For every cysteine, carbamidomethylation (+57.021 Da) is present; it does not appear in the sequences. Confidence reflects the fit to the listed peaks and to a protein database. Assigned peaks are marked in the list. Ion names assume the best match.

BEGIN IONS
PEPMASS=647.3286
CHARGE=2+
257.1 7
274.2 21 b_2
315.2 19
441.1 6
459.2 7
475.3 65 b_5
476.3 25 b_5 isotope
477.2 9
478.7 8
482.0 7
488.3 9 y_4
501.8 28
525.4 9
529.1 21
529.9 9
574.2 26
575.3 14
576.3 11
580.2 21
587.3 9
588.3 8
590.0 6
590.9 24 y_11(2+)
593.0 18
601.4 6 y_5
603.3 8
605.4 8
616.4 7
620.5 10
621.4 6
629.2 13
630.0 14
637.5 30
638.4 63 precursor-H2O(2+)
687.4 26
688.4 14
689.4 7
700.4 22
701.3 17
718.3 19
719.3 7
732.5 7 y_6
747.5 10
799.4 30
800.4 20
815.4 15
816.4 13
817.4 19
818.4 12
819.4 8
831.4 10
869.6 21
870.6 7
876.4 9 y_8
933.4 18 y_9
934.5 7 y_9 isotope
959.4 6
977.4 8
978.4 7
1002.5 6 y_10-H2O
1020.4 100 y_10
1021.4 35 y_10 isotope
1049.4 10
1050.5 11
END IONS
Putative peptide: LCSGGSMLDIIK
Match probability: 99%
PTMs: only the fixed ones
Elemental formula: C54H96N14O18S2
Monoisotopic mass: 1292.6468 Da
Mass error: -3.2 ppm
Intensity explained: 37%
Bond coverage: 8 of 11
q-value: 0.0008
Stretches of unproven order: D9-K12

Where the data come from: This one is from Magallana gigas. Sample details: material: gill mitochondria; extract: phosphoprotein-enriched mitochondrial proteins. Enzyme: trypsin. Fragment m/z values are accurate only to about 0.5.